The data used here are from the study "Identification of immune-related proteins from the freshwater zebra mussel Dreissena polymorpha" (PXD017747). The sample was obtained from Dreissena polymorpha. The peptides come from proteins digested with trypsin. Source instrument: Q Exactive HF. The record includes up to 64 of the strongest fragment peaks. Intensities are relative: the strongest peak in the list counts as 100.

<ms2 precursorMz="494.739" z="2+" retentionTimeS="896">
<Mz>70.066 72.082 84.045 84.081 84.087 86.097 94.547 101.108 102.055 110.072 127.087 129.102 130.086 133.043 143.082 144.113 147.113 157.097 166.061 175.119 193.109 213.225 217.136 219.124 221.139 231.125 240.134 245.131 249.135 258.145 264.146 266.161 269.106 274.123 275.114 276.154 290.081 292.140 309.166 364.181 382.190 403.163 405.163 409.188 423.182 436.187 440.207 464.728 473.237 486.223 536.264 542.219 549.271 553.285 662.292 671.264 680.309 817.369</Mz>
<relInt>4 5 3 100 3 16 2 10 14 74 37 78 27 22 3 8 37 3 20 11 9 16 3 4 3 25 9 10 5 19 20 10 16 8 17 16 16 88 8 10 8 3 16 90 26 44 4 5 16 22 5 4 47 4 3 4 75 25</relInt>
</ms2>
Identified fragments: 84.045 E-H2O immonium, 84.081 K-NH3 immonium, 86.097 L/I immonium, 101.108 K immonium, 102.055 E immonium, 110.072 H immonium, 129.102 y_1-H2O, 130.086 y_1-NH3, 133.043 C(cam) immonium, 144.113 a_1, 147.113 y_1, 217.136 internal ML-CO, 245.131 internal ML, 258.145 y_2-H2O, 269.106 internal HM, 274.123 internal LC(+57.02), 276.154 y_2, 290.081 internal C(+57.02)E, 292.140 b_2-NH3, 309.166 b_2, 382.190 internal HML, 403.163 internal LC(+57.02)E, 405.163 internal MLC(+57.02), 409.188 y_6++, 423.182 b_3-NH3, 436.187 y_3, 440.207 b_3, 486.223 parent-NH3++, 536.264 b_4-NH3, 542.219 internal HMLC(+57.02), 549.271 y_4, 553.285 b_4, 662.292 y_5-H2O, 680.309 y_5, 817.369 y_6
Proposed peptide: K(+43.01)HMLC(+57.02)EK
ID confidence: 0.75
Runners-up: (+43.01)-KHMLC(+57.02)EK, probability 0.15
The peaks do not settle the modification site.
Observed mass: 987.463 Da